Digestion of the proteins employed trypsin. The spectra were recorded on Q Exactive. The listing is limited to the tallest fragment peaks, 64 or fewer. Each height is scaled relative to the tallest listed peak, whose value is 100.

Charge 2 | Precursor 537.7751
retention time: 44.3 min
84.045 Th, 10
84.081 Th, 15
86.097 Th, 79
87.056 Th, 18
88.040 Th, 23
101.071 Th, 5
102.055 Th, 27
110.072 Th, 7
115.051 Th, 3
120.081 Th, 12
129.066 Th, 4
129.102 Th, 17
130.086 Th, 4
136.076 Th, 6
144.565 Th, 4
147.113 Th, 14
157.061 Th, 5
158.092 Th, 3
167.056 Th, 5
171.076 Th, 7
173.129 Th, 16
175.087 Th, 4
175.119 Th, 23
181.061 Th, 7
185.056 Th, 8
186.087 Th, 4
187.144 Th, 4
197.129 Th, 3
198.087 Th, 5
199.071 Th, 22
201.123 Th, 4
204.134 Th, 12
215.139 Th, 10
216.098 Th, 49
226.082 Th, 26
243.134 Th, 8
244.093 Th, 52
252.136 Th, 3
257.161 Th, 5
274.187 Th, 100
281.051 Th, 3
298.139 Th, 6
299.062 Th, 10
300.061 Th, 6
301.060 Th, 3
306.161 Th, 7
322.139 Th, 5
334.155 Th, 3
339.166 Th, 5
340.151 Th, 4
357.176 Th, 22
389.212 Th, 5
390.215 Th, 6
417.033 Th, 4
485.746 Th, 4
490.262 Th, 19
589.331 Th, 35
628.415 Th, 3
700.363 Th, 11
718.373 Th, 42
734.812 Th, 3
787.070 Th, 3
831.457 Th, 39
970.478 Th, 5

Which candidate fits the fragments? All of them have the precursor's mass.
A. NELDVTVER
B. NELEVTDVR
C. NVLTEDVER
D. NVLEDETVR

NELEVTDVR, choice B. Tally of matched b and y ions: 5 for A, 9 for B, 1 for C and 2 for D.

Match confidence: very high, 99%
Fragment ions:
* 84.045 = E-H2O immonium
* 86.097 = L/I immonium
* 87.056 = a1+
* 88.040 = D immonium
* 102.055 = E immonium
* 158.092 = y1-NH3+
* 173.129 = internal VT-CO
* 175.119 = y1+
* 201.123 = internal VT
* 215.139 = internal EL-CO
* 216.098 = a2+
* 226.082 = b2-H2O+
* 243.134 = internal EL
* 244.093 = b2+
* 257.161 = y2-NH3+
* 274.187 = y2+
* 339.166 = b3-H2O+
* 340.151 = b3-NH3+
* 357.176 = b3+
* 389.212 = y3+
* 490.262 = y4+
* 589.331 = y5+
* 700.363 = y6-H2O+
* 718.373 = y6+
* 831.457 = y7+